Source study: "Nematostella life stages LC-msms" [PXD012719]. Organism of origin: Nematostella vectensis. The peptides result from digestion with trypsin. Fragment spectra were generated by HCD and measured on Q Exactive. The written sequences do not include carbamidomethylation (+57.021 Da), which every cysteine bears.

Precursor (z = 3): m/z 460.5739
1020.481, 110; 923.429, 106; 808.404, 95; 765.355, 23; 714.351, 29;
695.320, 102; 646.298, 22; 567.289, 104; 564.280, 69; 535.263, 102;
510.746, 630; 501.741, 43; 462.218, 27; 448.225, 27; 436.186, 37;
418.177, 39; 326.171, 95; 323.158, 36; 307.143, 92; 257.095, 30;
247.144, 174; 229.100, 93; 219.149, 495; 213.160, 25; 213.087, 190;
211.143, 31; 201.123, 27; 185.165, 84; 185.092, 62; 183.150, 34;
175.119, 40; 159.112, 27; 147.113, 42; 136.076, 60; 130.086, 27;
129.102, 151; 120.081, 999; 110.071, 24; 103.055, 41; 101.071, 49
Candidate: FVIPDIMKECK
Conf.: 0.99
Theoretical neutral mass: 1378.6989 Da; Error: +0.7 ppm; Intensity explained: 87%; Bond coverage: 9 of 10; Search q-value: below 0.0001; Source protein: Protein DD3-3 (NEMVEDRAFT_v1g100529, A7S197); Species: Nematostella vectensis; Precursor neutral mass: 1378.700 Da
Marked peaks:
- immonium F, 120.081
- y1-H2O, 129.102
- y1-NH3, 130.086
- y1, 147.113
- IP-CO internal, 183.150
- PD-CO internal, 185.092
- VI-CO internal, 185.165
- IP internal, 211.143
- PD internal, 213.087
- VI internal, 213.160
- a2, 219.149
- b2, 247.144
- y2, 307.143
- IPD internal, 326.171
- y3-H2O, 418.177
- y3, 436.186
- y7 2+, 462.218
- y8-H2O 2+, 501.741
- y8 2+, 510.746
- y4, 564.280
- y9 2+, 567.289
- y5, 695.320
- PDIMKE internal, 714.351
- y6, 808.404
- y7, 923.429
- y8, 1020.481